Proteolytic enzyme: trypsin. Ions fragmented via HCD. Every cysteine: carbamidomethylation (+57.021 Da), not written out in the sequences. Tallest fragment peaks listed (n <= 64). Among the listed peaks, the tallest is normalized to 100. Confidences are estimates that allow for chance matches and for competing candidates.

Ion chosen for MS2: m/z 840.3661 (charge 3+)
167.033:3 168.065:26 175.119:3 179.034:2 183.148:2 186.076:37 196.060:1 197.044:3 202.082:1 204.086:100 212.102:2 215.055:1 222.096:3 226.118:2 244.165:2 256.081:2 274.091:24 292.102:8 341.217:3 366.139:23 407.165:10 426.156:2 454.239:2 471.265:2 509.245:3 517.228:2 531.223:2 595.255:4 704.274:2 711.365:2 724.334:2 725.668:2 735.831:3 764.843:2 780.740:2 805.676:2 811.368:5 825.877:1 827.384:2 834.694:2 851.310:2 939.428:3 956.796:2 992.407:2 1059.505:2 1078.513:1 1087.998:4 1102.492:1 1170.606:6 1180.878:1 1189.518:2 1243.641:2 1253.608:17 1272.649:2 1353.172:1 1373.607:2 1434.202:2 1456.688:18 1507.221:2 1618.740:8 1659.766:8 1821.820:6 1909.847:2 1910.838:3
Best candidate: NSPGSGQNYSGPPSSYQSSQGGYGR, 0.90
Modifications: none; Precursor mass error: +0.8 ppm; Backbone bonds with an ion: 11 of 24; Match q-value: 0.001; Specificity: one end was not made by the enzyme
Assigned peaks:
167.033 3 ?
168.065 26 ?
175.119 3 y_1
179.034 2 ?
183.148 2 ?
186.076 37 ?
196.060 1 ?
197.044 3 ?
202.082 1 b_2
204.086 100 ?
212.102 2 ?
215.055 1 ?
222.096 3 ?
226.118 2 ?
244.165 2 ?
256.081 2 ?
274.091 24 ?
292.102 8 ?
341.217 3 ?
366.139 23 ?
407.165 10 ?
426.156 2 b_5-17
454.239 2 ?
471.265 2 ?
509.245 3 y_5
517.228 2 ?
531.223 2 ?
595.255 4 ?
704.274 2 ?
711.365 2 ?
724.334 2 y_7
725.668 2 ?
735.831 3 y_14^2
764.843 2 ?
780.740 2 ?
805.676 2 ?
811.368 5 y_8
825.877 1 ?
827.384 2 ?
834.694 2 p-17^3
851.310 2 ?
939.428 3 y_9
956.796 2 ?
992.407 2 b_10
1059.505 2 ?
1078.513 1 ?
1087.998 4 ?
1102.492 1 y_10
1170.606 6 ?
1180.878 1 ?
1189.518 2 y_11
1243.641 2 ?
1253.608 17 ?
1272.649 2 ?
1353.172 1 ?
1373.607 2 y_13
1434.202 2 ?
1456.688 18 ?
1507.221 2 ?
1618.740 8 ?
1659.766 8 ?
1821.820 6 ?
1909.847 2 ?
1910.838 3 ?